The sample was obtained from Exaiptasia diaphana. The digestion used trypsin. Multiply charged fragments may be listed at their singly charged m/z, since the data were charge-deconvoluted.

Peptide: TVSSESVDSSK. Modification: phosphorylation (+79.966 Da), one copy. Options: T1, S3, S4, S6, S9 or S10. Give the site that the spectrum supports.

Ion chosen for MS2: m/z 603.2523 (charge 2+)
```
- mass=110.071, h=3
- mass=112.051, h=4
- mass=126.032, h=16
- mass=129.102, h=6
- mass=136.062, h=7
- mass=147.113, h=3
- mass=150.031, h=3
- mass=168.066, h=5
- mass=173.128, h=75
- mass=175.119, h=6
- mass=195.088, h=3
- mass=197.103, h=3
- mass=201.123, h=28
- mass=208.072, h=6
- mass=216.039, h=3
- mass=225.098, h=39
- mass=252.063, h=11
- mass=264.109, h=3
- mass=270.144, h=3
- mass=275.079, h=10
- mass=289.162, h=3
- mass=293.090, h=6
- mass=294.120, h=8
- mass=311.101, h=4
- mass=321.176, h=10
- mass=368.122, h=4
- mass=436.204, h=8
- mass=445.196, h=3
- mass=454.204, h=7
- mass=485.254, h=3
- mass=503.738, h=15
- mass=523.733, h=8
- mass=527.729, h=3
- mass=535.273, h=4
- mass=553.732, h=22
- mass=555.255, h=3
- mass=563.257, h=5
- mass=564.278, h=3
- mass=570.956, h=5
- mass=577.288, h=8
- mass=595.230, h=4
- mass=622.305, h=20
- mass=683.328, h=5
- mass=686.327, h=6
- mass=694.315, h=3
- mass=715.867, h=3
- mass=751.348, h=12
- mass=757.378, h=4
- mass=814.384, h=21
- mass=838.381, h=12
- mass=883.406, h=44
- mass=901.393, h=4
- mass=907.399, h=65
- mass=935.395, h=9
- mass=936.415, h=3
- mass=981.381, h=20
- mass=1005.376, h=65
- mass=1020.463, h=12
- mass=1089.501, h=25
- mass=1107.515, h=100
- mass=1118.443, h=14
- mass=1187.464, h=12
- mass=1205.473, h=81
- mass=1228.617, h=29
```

The residue carrying it is S3: TVS[Phospho]SESVDSSK. Putting the modification on S3 matches b3 at 368.122 and y8 at 838.381; putting it on S4 does not. Looking at b2 at 201.123 and y9 at 1005.376, the match is with S3, not with T1. Localization to S3 is in line with y6 at 622.305, y7 at 751.348 and y8 at 838.381; localization to S6 is not.

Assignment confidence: near certain, 99%
Matched peaks: y1 at 147.113; y3 at 321.176; y4 at 436.204; y5 at 535.273; y6 at 622.305; y7 at 751.348; y8 at 838.381; y9 at 1005.376; b2 at 201.123; b3 at 368.122; y1-18 at 129.102; y9-98 at 907.399; y9-98(2+) at 454.204; y10-98(2+) at 503.738; b3-98 at 270.144; a2 at 173.128